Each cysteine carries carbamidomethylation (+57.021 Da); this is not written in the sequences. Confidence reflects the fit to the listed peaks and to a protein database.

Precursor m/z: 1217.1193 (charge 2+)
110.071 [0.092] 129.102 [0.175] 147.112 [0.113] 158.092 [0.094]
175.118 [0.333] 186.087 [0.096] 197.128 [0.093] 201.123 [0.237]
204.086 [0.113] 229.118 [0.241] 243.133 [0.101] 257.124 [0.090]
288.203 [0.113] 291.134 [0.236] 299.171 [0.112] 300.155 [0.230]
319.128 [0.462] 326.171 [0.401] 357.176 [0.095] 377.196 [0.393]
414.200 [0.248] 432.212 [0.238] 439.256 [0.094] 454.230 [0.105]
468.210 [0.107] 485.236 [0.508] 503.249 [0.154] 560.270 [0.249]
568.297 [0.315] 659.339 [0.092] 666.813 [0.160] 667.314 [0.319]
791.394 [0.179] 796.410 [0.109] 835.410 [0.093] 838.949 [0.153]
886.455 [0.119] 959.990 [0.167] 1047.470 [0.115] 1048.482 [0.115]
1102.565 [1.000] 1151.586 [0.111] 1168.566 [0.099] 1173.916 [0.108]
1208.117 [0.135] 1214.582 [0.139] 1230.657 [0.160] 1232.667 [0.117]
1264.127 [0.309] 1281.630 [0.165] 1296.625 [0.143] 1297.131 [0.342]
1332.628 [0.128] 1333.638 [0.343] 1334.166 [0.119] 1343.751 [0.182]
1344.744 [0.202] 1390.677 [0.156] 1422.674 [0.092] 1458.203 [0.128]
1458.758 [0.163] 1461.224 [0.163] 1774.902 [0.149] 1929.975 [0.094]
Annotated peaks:
147.112	y1 +K
454.230	y4 +SGY
1281.630	y12
197.128	b2 +[Delta:H(2)C(2)]-IG
326.171	b3 +E
439.256	b4 +L
568.297	b5 +E
796.410	b7 +ID
129.102	y1-H2O
1208.117	p-H2O 2+
Peptide call: [Delta:H(2)C(2)]-IGELEIDVKEGLDAELTQSGYK
Match confidence: about even, 40%

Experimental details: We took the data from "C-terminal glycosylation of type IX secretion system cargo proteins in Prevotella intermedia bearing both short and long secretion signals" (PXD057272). Species of origin: Prevotella intermedia ATCC 25611 = DSM 20706. Digestion enzyme: trypsin. Which instrument? Orbitrap Fusion Lumos.